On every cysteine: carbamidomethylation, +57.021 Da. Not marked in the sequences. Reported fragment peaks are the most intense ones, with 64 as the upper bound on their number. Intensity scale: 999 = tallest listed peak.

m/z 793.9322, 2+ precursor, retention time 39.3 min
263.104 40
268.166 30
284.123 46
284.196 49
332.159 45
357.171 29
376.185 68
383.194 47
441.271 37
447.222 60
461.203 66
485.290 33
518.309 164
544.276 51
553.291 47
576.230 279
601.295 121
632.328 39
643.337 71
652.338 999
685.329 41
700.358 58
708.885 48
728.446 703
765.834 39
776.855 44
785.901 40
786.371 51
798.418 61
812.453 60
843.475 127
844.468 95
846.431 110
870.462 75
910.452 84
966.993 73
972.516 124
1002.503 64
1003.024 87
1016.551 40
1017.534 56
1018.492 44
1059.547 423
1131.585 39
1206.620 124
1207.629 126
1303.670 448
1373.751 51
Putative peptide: LGIPFSEDPLPFVR
Confidence: 99%
Other possibilities: -
Modified residues: none
Formula: C76H115N17O20
Theoretical neutral mass: 1585.8504 Da
Precursor error: -0.4 ppm
Explained intensity: 68%
Bonds covered: 8 of 13
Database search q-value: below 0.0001
Protein: Sulfatase family protein (MXAN_1040, Q1DDH2)
Location: 317-330
Observed mass: 1585.850 Da
Residues whose order the peaks leave open: L1-G2, P9-L10, P11-R14
Peak labels: 518.31 -> y4, 728.45 -> y6, 843.48 -> y7, 972.52 -> y8, 1059.55 -> y9, 1206.62 -> y10, 1303.67 -> y11, 652.34 -> y11(2+), 708.89 -> y12(2+), 284.20 -> b3, 643.34 -> y11-H2O(2+), 268.17 -> int. GIP, 332.16 -> int. PFS, 461.20 -> int. PFSE, 576.23 -> int. PFSED, 1207.63 -> y10 isotope

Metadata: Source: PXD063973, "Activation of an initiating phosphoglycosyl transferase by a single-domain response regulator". Biological source: Myxococcus xanthus DK 1622. Sample details: strain: DK1622 background; material: cells. Proteins were proteolysed with trypsin. MS instrument: Orbitrap Exploris 480 | fragmentation: HCD.